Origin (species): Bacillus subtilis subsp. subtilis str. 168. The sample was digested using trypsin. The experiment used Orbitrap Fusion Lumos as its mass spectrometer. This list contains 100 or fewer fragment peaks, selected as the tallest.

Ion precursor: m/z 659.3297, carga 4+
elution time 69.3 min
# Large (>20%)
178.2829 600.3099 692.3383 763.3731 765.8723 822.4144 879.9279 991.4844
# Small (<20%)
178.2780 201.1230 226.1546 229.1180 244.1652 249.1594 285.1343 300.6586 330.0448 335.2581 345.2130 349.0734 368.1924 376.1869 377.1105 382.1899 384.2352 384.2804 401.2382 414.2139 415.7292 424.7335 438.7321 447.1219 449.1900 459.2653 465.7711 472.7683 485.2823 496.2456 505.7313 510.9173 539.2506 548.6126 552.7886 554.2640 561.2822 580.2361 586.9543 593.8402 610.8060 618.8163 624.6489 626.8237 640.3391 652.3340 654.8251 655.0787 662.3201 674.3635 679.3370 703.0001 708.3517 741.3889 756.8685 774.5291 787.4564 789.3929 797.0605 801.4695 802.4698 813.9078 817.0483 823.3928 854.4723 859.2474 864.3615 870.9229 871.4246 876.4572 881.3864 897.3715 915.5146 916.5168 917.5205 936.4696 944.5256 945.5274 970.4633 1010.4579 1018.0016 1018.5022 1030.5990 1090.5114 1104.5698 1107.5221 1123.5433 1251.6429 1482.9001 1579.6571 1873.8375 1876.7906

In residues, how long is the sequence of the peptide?
The peptide has 21 residues.

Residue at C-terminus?
K, that is, lysine.

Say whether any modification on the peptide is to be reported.
No, there is none to report.

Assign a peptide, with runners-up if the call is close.
RLNTDYIDLFYIHFPDEHTPK, 99%

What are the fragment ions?
201.1230 [int ID-CO] | 226.1546 [y2-H2O] | 229.1180 [int ID] | 244.1652 [y2] | 285.1343 [int HF] | 300.6586 [b5^2+] | 345.2130 [y3] | 376.1869 [int DLF] | 382.1899 [b6^2+] | 384.2352 [b3] | 414.2139 [int YIH] | 438.7321 [b7^2+] | 485.2823 [b4] | 496.2456 [b8^2+] | 510.9173 [y12^3+] | 539.2506 [int DLFY] | 548.6126 [y13^3+] | 552.7886 [b9^2+] | 554.2640 [y9^2+] | 561.2822 [int FYIH] | 580.2361 [int PDEHT] | 586.9543 [y14^3+] | 600.3099 [b5] | 610.8060 [y10^2+] | 624.6489 [y15^3+] | 654.8251 [precursor-H2O^4+] | 655.0787 [precursor-NH3^4+] | 692.3383 [y11^2+] | 756.8685 [y12-H2O^2+] | 763.3731 [b6] | 765.8723 [y12^2+] | 813.9078 [y13-NH3^2+] | 822.4144 [y13^2+] | 823.3928 [y7] | 870.9229 [y14-H2O^2+] | 871.4246 [y14-H2O^2+ 13C] | 876.4572 [b7] | 879.9279 [y14^2+] | 936.4696 [y15^2+] | 970.4633 [y8] | 991.4844 [b8] | 1018.0016 [y16^2+] | 1104.5698 [b9] | 1107.5221 [y9] | 1251.6429 [b10]

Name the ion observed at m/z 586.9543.
The ion at m/z 586.9543 is y14^3+, corresponding to the last 14 residues (DLFYIHFPDEHTPK), charge 3+.